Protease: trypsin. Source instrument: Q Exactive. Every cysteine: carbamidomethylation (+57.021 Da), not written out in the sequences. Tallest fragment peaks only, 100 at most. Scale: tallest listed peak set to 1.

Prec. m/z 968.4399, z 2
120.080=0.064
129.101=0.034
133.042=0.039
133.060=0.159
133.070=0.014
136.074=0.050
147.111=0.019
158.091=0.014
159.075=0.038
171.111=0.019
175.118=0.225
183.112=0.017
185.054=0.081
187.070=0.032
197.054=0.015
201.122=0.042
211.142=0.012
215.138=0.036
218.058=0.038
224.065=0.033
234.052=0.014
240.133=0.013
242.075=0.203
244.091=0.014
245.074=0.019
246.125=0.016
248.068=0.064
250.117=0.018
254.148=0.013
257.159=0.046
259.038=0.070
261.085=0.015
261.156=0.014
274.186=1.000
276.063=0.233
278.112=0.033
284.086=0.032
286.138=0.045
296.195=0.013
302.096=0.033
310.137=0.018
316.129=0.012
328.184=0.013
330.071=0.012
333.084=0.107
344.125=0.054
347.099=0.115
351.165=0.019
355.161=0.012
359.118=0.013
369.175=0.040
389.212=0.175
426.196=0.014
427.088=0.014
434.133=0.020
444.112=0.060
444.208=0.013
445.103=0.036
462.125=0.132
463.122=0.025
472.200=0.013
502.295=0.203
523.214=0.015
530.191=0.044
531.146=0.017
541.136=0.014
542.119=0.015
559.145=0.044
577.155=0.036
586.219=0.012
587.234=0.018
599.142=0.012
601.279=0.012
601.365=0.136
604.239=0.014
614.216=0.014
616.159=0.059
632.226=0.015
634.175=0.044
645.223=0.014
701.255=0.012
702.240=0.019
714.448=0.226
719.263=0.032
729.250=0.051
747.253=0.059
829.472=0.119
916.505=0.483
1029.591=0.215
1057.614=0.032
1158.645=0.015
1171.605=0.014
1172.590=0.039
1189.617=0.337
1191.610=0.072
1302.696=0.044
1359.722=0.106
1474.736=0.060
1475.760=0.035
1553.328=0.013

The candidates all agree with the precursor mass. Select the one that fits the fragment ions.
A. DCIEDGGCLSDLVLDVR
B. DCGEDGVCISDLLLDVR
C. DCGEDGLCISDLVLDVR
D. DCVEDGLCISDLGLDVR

C (DCGEDGLCISDLVLDVR). A count of matched b and y ions gives 12 for A, 12 for B, 19 for C and 5 for D.

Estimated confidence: 99%
Peak identities:
| m/z | ion |
|---|---|
| 274.186 | y2 |
| 916.505 | y8 |
| 1189.617 | y10 |
| 276.063 | b2 |
| 714.448 | y6 |
| 175.118 | y1 |
| 1029.591 | y9 |
| 502.295 | y4 |
| 389.212 | y3 |
| 601.365 | y5 |
| 462.125 | b4 |
| 829.472 | y7 |
| 347.099 | internal-CGE |
| 333.084 | b3 |
| 1359.722 | y12 |
| 248.068 | a2 |
| 1474.736 | y13 |
| 444.112 | b4-H2O |
| 747.253 | b7 |
| 616.159 | b6-H2O |
| 729.250 | b7-H2O |
| 257.159 | y2-NH3 |
| 286.138 | internal-DGL |
| 1302.696 | y11 |
| 634.175 | b6 |
| 559.145 | b5-H2O |
| 201.122 | internal-IS |
| 133.042 | imm(C(cam)) |
| 1172.590 | y10-NH3 |
| 159.075 | internal-GE-CO |
| 218.058 | internal-CG |
| 577.155 | b5 |
| 302.096 | internal-GED |
| 284.086 | internal-GED-H2O |
| 719.263 | a7 |
| 187.070 | internal-GE |
| 434.133 | a4 |
| 245.074 | internal-ED |
| 171.111 | internal-GL |
| 183.112 | internal-IS-H2O |
| 158.091 | y1-NH3 |
| 1171.605 | y10-H2O |
| 359.118 | internal-GEDG |
| 328.184 | internal-DLV |